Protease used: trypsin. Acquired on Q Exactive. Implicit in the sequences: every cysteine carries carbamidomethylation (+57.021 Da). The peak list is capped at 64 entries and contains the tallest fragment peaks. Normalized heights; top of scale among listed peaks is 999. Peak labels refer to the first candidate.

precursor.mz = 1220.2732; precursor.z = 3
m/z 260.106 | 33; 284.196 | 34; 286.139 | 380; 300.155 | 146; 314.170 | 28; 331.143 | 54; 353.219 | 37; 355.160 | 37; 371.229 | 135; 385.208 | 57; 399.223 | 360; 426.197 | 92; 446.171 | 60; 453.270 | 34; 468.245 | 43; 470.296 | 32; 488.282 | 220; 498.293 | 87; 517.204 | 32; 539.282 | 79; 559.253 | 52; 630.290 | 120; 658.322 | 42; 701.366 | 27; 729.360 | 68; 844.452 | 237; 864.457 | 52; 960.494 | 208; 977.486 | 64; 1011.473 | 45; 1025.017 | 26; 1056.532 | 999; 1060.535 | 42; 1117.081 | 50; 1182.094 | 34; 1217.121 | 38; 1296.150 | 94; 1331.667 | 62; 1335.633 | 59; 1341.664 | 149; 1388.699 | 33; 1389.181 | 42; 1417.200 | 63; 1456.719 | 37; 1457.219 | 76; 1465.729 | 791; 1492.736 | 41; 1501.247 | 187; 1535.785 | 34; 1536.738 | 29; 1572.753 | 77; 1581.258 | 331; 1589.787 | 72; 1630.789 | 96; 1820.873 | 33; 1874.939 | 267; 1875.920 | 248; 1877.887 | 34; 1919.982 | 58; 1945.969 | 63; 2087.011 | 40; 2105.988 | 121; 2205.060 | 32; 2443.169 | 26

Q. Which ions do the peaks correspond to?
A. 1056.53 y10 | 1465.73 y29²⁺ | 286.14 b3 | 399.22 b4 | 1581.26 y31²⁺ | 844.45 y8 | 488.28 y4 | 960.49 y18²⁺ | 1501.25 y30²⁺ | 1341.66 y13 | 300.16 internal DAL | 371.23 a4 | 1630.79 y32²⁺ | 1296.15 y25²⁺ | 498.29 b5 | 1572.75 y31-NH3²⁺ | 1457.22 y29-NH3²⁺ | 729.36 b7 | 1417.20 y28²⁺ | 1331.67 y26²⁺ | 1919.98 y18 | 385.21 internal AELA | 331.14 internal VCA | 1117.08 y21²⁺ | 658.32 b6 | 1060.54 y20²⁺ | 1492.74 y30-NH3²⁺ | 1217.12 y23²⁺ | 284.20 internal ALV | 260.11 internal VC | 1388.70 y27²⁺ | 470.30 a5 | 314.17 internal AEL | 701.37 a7 | 1025.02 y19²⁺

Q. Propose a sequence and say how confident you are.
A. {"VDALVCAPGNAGTAELAEPRPLDVADPDAVADLAER": "99%"}

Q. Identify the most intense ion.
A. m/z 1056.532 represents y10, namely the last 10 residues (PDAVADLAER), charge 1+.

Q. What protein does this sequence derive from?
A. Phosphoribosylamine--glycine ligase (purD, Q0RBA0), residues 25 to 60.